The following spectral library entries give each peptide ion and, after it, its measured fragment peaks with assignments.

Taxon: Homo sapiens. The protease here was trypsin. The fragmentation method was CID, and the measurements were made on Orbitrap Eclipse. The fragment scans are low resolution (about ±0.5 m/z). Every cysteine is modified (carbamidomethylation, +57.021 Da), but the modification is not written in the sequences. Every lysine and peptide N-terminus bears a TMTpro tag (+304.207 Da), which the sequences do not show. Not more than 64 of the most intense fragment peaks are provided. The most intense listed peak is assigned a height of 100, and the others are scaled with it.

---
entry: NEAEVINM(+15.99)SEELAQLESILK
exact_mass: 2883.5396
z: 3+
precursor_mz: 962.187
mz: [451.36, 452.35, 521.14, 522.19, 548.42, 563.41, 564.42, 565.48, 677.44, 729.44, 734.44, 748.34, 764.57, 774.62, 784.12, 807.59, 836.60, 840.63, 847.48, 848.50, 849.47, 876.08, 877.16, 886.44, 891.55, 893.61, 905.30, 910.06, 926.36, 930.57, 936.44, 940.74, 944.43, 945.36, 996.72, 997.61, 998.40, 1008.63, 1022.57, 1031.99, 1051.77, 1052.70, 1061.23, 1062.06, 1076.67, 1095.82, 1096.59, 1102.91, 1103.71, 1104.68, 1109.92, 1134.71, 1152.30, 1153.04, 1153.86, 1161.40, 1162.22, 1208.72, 1217.85, 1218.69, 1221.59, 1271.74, 1750.90, 1751.81]
height: [32, 6, 10, 6, 4, 4, 64, 13, 9, 4, 7, 4, 12, 4, 7, 5, 5, 10, 13, 5, 6, 28, 5, 5, 7, 8, 9, 5, 5, 4, 4, 7, 10, 5, 52, 11, 5, 4, 5, 5, 10, 5, 45, 11, 7, 25, 6, 15, 6, 10, 4, 5, 100, 17, 7, 14, 6, 4, 43, 17, 5, 5, 6, 6]
ion: ["y1", "y1 isotope", null, null, "b2", null, "y2", "y2 isotope", "y3", null, null, "b4", "y4", null, "b11++", null, null, "b12++", "b5", "b5 isotope", null, "b13++", null, null, null, "y5", null, null, null, null, null, null, null, null, "b15++", null, null, null, null, null, null, null, "b16++", null, null, "b17-H2O++", null, null, null, "b17++", null, "y7", "b18-H2O++", null, null, "b18++", null, "b19-H2O++", "b19++", null, "b8", null, "b13", "b13 isotope"]
Estimated confidence: near certain

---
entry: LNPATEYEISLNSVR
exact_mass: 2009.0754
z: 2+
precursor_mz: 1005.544
mz: [390.28, 418.27, 504.30, 532.33, 533.33, 675.39, 700.41, 711.49, 746.55, 771.64, 788.48, 789.49, 801.41, 845.06, 845.98, 912.47, 917.48, 930.47, 931.54, 934.46, 970.42, 972.42, 973.61, 984.66, 987.51, 996.79, 1080.55, 1081.57, 1093.55, 1156.81, 1157.65, 1191.48, 1209.58, 1210.57, 1213.30, 1222.54, 1223.57, 1263.60, 1299.34, 1310.58, 1311.57, 1335.66, 1336.68, 1381.63, 1460.67, 1461.68, 1478.66, 1479.68, 1517.76, 1575.59, 1592.71, 1593.72, 1705.79, 1780.82, 1835.86, 1848.85, 1849.82, 1850.82, 1851.81, 1852.77, 1853.80, 1854.82, 1855.81, 1856.79]
height: [8, 25, 6, 50, 8, 18, 13, 10, 6, 10, 30, 7, 8, 41, 6, 5, 9, 19, 6, 7, 6, 5, 8, 7, 12, 7, 27, 9, 10, 74, 24, 6, 13, 5, 6, 22, 7, 5, 8, 22, 9, 17, 5, 7, 7, 6, 100, 49, 5, 8, 62, 31, 5, 8, 5, 13, 24, 18, 14, 22, 23, 31, 31, 10]
ion: ["a1", "b1", "a2", "b2", "b2 isotope", "y6", "b4", null, null, null, "y7", "y7 isotope", "b5", null, null, "b6-H2O", "y8", "b6", "b6 isotope", null, null, null, null, null, null, null, "y9", "y9 isotope", "b7", null, null, "y10-H2O", "y10", "y10 isotope", null, "b8", "b8 isotope", null, null, "y11", "y11 isotope", "b9", "b9 isotope", "y12", "y13-H2O", null, "y13", "y13 isotope", "b11-H2O", null, "y14", "y14 isotope", null, null, "b14", null, null, null, null, null, null, null, null, null]
Estimated confidence: near certain

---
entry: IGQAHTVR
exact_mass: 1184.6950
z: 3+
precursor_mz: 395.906
mz: [175.12, 186.11, 209.44, 247.77, 256.69, 274.29, 283.30, 292.23, 302.25, 323.11, 329.02, 347.44, 360.29, 367.50, 368.96, 374.34, 375.17, 376.17, 377.09, 378.10, 379.93, 380.92, 381.86, 384.10, 384.95, 387.00, 388.20, 390.00, 406.28, 418.32, 420.19, 433.90, 442.43, 447.93, 451.27, 452.28, 455.87, 456.90, 469.51, 474.26, 475.32, 476.31, 478.92, 483.02, 484.55, 492.36, 494.30, 497.41, 504.42, 505.61, 506.50, 507.43, 512.34, 513.43, 514.58, 515.61, 516.42, 565.34, 583.36, 603.38, 604.39, 674.46, 675.43, 768.42]
height: [7, 5, 5, 16, 28, 9, 9, 15, 8, 6, 6, 9, 5, 6, 7, 17, 71, 15, 16, 18, 26, 7, 7, 49, 22, 18, 8, 100, 8, 21, 6, 6, 6, 7, 14, 5, 5, 12, 9, 9, 38, 10, 18, 5, 8, 16, 8, 5, 6, 5, 9, 8, 57, 26, 17, 26, 15, 7, 23, 39, 9, 35, 7, 8]
ion: ["y1", null, null, "y4-H2O++", "y4++", "y2", "y5-H2O++", "y5++", null, null, null, null, null, null, null, null, "y3", "y3 isotope", null, null, null, null, null, null, null, null, null, "precursor-H2O+++", "b5++", "b1", null, null, null, null, null, null, null, "b6++", null, null, "b2", "b2 isotope", null, null, null, null, "y4-H2O", null, null, null, "b7++", null, "y4", "y4 isotope", null, null, null, "y5-H2O", "y5", "b3", "b3 isotope", "b4", "b4 isotope", "y7"]
Estimated confidence: near certain